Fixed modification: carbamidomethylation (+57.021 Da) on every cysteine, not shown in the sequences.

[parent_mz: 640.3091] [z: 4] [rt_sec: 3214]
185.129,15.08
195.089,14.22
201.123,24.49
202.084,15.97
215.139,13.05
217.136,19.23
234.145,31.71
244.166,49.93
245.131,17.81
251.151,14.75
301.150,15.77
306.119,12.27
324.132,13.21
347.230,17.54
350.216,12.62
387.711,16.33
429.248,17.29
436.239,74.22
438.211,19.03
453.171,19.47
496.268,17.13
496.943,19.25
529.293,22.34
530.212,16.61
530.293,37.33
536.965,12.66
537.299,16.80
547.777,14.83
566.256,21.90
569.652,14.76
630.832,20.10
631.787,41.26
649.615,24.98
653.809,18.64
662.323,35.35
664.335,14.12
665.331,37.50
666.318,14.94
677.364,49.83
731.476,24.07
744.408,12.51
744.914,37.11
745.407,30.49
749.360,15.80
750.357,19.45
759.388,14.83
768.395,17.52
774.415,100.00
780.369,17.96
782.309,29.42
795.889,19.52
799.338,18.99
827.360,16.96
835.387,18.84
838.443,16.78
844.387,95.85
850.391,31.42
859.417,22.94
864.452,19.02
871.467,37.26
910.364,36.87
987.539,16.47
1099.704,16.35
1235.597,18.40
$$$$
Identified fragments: 774.42 y7; 844.39 b16 2+; 436.24 y8 2+; 244.17 y2; 677.36 y6; 530.29 y5; 871.47 y8; 910.36 b9; 662.32 y12 2+; 782.31 b8; 453.17 internal-HGEE; 438.21 b4; 835.39 b16-H2O 2+; 653.81 y12-NH3 2+; 1235.60 b12; 768.40 y14 2+; 429.25 y4; 387.71 y7 2+; 202.08 b2; 301.15 b3; 759.39 y14-H2O 2+; 251.15 internal-IH; 195.09 internal-HG; 324.13 internal-HGE; 350.22 internal-VIH; 306.12 internal-HGE-H2O
Leading candidate: NSVHGDGDQLVIHGEEPPFTNAPK (fairly confident)
Mods: none; Molecular formula: C111H168N32O38; Calculated monoisotopic mass: 2557.2197 Da; Intensity explained: 51%; Bond coverage: 13 of 23; Protein: Tissue factor (F3, P20352); Species: Mus musculus; Order taken from the database: N1-S2, G5-D8, V11-I12, H13-E16, N21-A22, P23-K24

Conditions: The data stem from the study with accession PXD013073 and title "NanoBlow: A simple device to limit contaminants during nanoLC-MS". This one is from Mus musculus. Sample details: material: brain tryptic digest; dose: 100 ng peptide injected. The peptides result from digestion with trypsin. Fragmentation: HCD; instrument: Q Exactive.